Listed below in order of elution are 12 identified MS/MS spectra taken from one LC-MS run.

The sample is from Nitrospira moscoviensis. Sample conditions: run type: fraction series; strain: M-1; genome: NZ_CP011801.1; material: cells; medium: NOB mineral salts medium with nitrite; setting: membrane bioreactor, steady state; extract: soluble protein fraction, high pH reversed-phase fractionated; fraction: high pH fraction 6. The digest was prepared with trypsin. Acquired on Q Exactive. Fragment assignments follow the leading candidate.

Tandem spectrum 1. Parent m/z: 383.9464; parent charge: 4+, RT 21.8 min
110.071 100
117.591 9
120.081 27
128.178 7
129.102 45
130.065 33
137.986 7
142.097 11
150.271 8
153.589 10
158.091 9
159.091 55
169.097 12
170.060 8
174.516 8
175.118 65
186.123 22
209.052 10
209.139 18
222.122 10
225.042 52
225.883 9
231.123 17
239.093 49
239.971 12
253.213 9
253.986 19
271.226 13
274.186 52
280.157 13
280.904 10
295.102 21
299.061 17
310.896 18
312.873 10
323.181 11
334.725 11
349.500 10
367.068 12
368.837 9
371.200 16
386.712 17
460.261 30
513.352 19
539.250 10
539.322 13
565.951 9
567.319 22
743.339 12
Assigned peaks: y1 (175.118), y2 (274.186), y3 (460.261), b2 (186.123), b3 (323.181), b7^2+ (386.712), y1-NH3 (158.091), y3-NH3^2+ (222.122), y6-H2O (743.339), b2-NH3 (169.097), immonium H (110.071), immonium W (159.091)
What it could be: {"GKHVNVHEGDWVR": "very high, 99%"}
Protein's organism: Nitrospira moscoviensis

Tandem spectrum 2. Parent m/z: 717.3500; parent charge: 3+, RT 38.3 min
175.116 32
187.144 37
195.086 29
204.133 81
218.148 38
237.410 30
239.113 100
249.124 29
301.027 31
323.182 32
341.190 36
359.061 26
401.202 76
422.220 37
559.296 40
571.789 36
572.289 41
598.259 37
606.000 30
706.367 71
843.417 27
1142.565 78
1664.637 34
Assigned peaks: y2 (204.133), y3 (341.190), y5 (559.296), y6 (706.367), y7 (843.417), y7^2+ (422.220), y10 (1142.565), y10^2+ (571.789), y3-H2O (323.182), int(HG) (195.086), int(TH) (239.113), int(TF) (249.124), y10^2+ isotope (572.289)
What it could be: {"KTHTFETYPTTHFFAHGK": "high, 90%"}
Protein's organism: Nitrospira moscoviensis

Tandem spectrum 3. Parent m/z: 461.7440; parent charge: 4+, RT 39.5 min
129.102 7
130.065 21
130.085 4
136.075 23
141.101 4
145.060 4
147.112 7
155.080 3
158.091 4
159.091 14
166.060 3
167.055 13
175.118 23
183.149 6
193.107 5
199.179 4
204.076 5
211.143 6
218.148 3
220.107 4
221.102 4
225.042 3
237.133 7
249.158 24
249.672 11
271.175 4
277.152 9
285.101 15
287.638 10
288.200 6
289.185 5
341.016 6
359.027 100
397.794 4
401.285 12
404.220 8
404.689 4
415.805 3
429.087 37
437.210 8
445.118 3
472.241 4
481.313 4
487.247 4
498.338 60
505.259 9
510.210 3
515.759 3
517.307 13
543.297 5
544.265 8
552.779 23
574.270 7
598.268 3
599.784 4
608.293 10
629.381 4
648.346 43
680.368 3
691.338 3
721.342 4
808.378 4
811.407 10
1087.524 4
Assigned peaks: y1 (175.118), y2 (288.200), y3 (401.285), y4 (498.338), y4^2+ (249.672), y5 (629.381), b2 (145.060), b6 (543.297), b10^2+ (487.247), b11^2+ (515.759), b12 (1087.524), b12^2+ (544.265), b13^2+ (608.293), y1-NH3 (158.091), y2-NH3 (271.175), y4-NH3 (481.313), b13-NH3^2+ (599.784)
What it could be: {"SGGGKRPGFEGGQMPLIR": "very high, 99%"}
Protein's organism: Nitrospira moscoviensis

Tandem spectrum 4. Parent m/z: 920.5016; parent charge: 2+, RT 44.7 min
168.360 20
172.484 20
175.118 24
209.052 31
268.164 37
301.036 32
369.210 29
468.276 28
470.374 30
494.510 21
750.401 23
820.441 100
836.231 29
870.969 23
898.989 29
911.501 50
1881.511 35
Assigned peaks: y1 (175.118), y17^2+ (820.441), y18^2+ (870.969), b4 (369.210), b5 (468.276), parent-H2O^2+ (911.501), int(PAV) (268.164)
What it could be: {"VTPAVVNIAVTGGGEGSRR": "high, 90%"}
Protein's organism: Nitrospira moscoviensis

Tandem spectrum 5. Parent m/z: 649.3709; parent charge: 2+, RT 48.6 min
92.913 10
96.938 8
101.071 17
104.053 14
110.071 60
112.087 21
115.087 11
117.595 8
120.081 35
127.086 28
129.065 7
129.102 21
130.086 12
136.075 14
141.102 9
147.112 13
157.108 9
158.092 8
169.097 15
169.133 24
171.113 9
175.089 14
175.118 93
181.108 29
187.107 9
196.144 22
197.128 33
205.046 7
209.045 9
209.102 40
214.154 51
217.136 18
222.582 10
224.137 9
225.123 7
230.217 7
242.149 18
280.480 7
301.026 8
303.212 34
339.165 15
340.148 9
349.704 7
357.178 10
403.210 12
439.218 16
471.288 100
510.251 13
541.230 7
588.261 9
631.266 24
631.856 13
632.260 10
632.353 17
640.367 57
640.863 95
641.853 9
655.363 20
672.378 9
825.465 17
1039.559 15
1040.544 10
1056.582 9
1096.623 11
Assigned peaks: y1 (175.118), y3 (403.210), y8^2+ (471.288), y9 (1056.582), b2 (242.149), b3 (357.178), y1-H2O (157.108), y1-NH3 (158.092), y5-NH3 (655.363), y7-NH3 (825.465), y9-NH3 (1039.559), b2-H2O (224.137), b2-NH3 (225.123), b3-H2O (339.165), b3-NH3 (340.148), b4-NH3 (439.218), b5-NH3 (510.251), a1 (101.071), a2 (214.154), parent-H2O^2+ (640.367), parent-NH3^2+ (640.863), int(VA) (171.113), immonium M (104.053), immonium R-NH3 (112.087)
What it could be: {"QIDVAVLRPMR": "high, 90%"}
Protein's organism: Nitrospira moscoviensis

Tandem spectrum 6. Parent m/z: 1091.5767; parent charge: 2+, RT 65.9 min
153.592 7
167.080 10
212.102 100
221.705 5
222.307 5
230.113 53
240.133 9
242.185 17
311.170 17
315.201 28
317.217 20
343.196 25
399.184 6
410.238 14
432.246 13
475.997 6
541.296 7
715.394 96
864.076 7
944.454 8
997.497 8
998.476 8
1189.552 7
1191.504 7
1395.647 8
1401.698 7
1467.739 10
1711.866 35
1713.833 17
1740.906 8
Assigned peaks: y3 (317.217), y4 (432.246), y7 (715.394), y9 (944.454), y11 (1189.552), y13 (1401.698), y17 (1711.866), b3 (230.113), b4 (343.196), b15 (1467.739), y2-H2O (242.185), b3-H2O (212.102), a4 (315.201), int(PAA) (240.133), int(PAAA) (311.170), int(DPSV) (399.184), int(PAAAV) (410.238)
What it could be: {"ASALKPAAAVLNMNDPSVDGLK": "high, 90%"}
Protein's organism: Nitrospira moscoviensis

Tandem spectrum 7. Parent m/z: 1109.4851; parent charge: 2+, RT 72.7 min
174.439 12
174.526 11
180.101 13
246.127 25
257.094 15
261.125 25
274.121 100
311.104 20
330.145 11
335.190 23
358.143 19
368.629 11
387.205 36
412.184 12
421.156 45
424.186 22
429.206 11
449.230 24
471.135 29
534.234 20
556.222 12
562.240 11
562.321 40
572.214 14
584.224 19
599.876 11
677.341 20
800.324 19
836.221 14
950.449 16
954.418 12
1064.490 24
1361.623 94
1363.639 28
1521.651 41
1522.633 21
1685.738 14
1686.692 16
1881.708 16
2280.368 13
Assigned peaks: y3 (335.190), y4 (449.230), y5 (562.321), y6 (677.341), y8 (950.449), y9 (1064.490), y12 (1361.623), y13 (1521.651), b2 (274.121), b3 (387.205), b4 (534.234), a2 (246.127), int(IM(+15.99)) (261.125), int(M(+15.99)Y) (311.104), int(C(+57.02)IM(+15.99)) (421.156), int(IM(+15.99)Y) (424.186), int(M(+15.99)YC(+57.02)) (471.135)
What it could be: {"LC(+57.02)IM(+15.99)YC(+57.02)PEANC(+57.02)LDLNSTK": "very high, 99%"}
Protein's organism: Nitrospira moscoviensis

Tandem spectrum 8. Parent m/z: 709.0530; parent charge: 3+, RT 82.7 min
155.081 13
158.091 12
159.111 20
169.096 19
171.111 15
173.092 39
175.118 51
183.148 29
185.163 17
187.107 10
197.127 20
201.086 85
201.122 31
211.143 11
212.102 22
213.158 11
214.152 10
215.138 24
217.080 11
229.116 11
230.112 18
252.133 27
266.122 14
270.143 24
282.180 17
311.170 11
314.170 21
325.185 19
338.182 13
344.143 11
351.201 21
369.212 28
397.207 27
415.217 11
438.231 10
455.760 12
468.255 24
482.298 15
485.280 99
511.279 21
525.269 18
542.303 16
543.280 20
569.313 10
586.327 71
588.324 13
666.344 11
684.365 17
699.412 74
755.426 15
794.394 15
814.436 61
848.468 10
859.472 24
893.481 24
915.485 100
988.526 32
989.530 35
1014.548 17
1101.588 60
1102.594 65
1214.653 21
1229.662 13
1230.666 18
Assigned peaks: y1 (175.118), y4 (485.280), y5 (586.327), y6 (699.412), y7 (814.436), y8 (915.485), y9 (1014.548), y10 (1101.588), y11 (1214.653), b2 (201.086), b3 (314.170), b4 (415.217), b5 (543.280), y1-NH3 (158.091), y4-NH3 (468.255), b4-H2O (397.207), b5-H2O (525.269), b8-H2O (794.394), a2 (173.092), int(SV-CO) (159.111), int(PA) (169.096), int(VL-CO) (185.163), int(SV) (187.107), int(LT-H2O) (197.127), int(TV) (201.122), int(PN) (212.102), int(VL) (213.158), int(LT) (215.138), int(TD) (217.080), int(DL) (229.116), int(TQ) (230.112), int(PAT-H2O) (252.133), int(PAT) (270.143), int(PNV) (311.170), int(PATV) (369.212), int(PATVL) (482.298), y10 isotope (1102.594)
What it could be: {"AELTQPATVLSVTDLTPNVR": "very high, 99%"}
Protein's organism: Nitrospira moscoviensis
Apparently also in the isolation window: KVDLDLAHQIEGLTHLYR (3+, m/z 707.72): y2 (338.182), y4 (588.324), b7 (755.426), y7 (859.472), y10 (1229.662)

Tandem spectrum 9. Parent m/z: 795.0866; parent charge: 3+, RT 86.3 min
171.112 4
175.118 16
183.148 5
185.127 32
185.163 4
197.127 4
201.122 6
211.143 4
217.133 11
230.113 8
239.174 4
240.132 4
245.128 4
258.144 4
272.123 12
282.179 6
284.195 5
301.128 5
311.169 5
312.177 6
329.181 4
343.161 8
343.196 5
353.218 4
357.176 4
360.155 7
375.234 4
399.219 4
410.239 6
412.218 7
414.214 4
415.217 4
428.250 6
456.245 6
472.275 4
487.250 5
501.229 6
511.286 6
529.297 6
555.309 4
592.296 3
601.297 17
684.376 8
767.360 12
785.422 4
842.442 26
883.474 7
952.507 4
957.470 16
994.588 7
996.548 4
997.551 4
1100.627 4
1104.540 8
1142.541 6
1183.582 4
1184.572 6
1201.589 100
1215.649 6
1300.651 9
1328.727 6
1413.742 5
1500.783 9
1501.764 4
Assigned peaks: y1 (175.118), y2 (312.177), y6 (684.376), y7 (785.422), y8 (842.442), y9 (957.470), y10 (1104.540), y11 (1201.589), y11^2+ (601.297), y12 (1300.651), y13 (1413.742), y14 (1500.783), b2 (185.127), b3 (284.195), b4 (399.219), b5 (456.245), b6 (555.309), b10 (883.474), y11-H2O (1183.582), y11-NH3 (1184.572), y11-H2O^2+ (592.296), b11-H2O (952.507), a5 (428.250), int(AV) (171.112), int(VP) (197.127), int(VT) (201.122), int(PF-CO) (217.133), int(TGA) (230.113), int(GVT-H2O) (240.132), int(PF) (245.128), int(GVT) (258.144), int(VDG) (272.123), int(VTGA) (329.181), int(PFD) (360.155)
What it could be: {"ALVDGVTGAVSLVPFDGTTSAIHR": "very high, 99%"}
Protein's organism: Nitrospira moscoviensis

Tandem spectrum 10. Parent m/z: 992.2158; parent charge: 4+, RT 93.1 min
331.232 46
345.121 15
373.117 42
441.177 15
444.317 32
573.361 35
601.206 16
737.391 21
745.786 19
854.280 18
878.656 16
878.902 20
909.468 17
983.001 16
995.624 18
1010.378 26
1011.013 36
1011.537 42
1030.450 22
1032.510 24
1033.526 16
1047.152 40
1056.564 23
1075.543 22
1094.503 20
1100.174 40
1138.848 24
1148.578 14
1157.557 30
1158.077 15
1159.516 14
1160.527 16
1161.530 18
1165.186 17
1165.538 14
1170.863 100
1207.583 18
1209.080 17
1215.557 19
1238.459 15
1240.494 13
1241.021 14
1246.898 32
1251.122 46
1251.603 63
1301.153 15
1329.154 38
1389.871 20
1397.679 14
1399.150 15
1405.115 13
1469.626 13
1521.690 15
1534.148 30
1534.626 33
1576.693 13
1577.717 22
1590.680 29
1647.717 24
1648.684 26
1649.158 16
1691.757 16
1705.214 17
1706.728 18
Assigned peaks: y3 (331.232), y4 (444.317), y5 (573.361), y13^2+ (737.391), y18^2+ (1011.013), y19^2+ (1075.543), y21^2+ (1207.583), y22^2+ (1251.122), y24^2+ (1329.154), y25^2+ (1397.679), y29^3+ (1100.174), y31^3+ (1170.863), y33^3+ (1246.898), y20-NH3^2+ (1148.578), int(C(+57.02)PS) (345.121), int(PDC(+57.02)) (373.117), int(PMPD) (441.177), int(PMPDC(+57.02)) (601.206)
What it could be: {"KVPMPDC(+57.02)PSC(+57.02)HGVSTYEGFTLEAVRDWGTDELIAK": "high, 90%"}
Protein's organism: Nitrospira moscoviensis

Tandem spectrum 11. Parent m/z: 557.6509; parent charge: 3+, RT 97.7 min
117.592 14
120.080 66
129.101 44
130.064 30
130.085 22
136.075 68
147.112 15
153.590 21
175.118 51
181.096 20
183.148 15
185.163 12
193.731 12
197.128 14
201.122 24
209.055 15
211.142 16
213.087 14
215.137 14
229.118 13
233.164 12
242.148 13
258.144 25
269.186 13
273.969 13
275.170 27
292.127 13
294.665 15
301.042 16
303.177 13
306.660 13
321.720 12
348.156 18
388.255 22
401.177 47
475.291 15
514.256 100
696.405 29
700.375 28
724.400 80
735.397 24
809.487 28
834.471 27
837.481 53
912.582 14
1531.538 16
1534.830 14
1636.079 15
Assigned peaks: y1 (147.112), y2 (275.170), y3 (388.255), y6 (735.397), y7 (834.471), b3 (401.177), b4 (514.256), b6 (724.400), b7 (837.481), y1-H2O (129.101), y1-NH3 (130.085), y2-NH3 (258.144), a6 (696.405), a7 (809.487), int(IP-CO) (183.148), int(DI-CO) (201.122), int(IP) (211.142), int(DI) (229.118), int(LQ) (242.148), int(EAF) (348.156), immonium F (120.080)
What it could be: {"REDIPLLVEAFLQK": "very high, 99%"}
Protein's organism: Nitrospira moscoviensis

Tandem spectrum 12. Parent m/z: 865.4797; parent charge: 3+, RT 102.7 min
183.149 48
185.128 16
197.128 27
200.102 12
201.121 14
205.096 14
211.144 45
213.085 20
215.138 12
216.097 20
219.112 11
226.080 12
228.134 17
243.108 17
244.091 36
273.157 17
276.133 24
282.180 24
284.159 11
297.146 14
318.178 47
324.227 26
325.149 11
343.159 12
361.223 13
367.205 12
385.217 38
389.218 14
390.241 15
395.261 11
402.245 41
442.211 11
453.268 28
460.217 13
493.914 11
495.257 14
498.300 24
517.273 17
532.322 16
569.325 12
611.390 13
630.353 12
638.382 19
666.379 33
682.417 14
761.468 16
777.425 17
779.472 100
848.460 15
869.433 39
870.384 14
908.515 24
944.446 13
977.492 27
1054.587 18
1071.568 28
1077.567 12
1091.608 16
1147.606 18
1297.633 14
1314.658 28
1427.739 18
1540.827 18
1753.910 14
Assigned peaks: y3 (385.217), y4 (498.300), y5 (611.390), y6 (682.417), y7 (779.472), y7^2+ (390.241), y8 (908.515), y9 (1071.568), y11 (1314.658), y12 (1427.739), y13 (1540.827), b3 (318.178), b4 (389.218), b11 (1054.587), y3-H2O (367.205), y7-H2O (761.468), y11-NH3 (1297.633), a4 (361.223), int(EGG-H2O) (226.080), int(EGG) (244.091), int(GFA) (276.133), int(APL) (282.180), int(PLL) (324.227), int(EGGV) (343.159), int(APLL) (395.261), int(PLLE) (453.268), int(PALLH) (532.322)
What it could be: {"IGFAPLLEGGVLLNEYEPALLHTK": "very high, 99%"}
Protein's organism: Nitrospira moscoviensis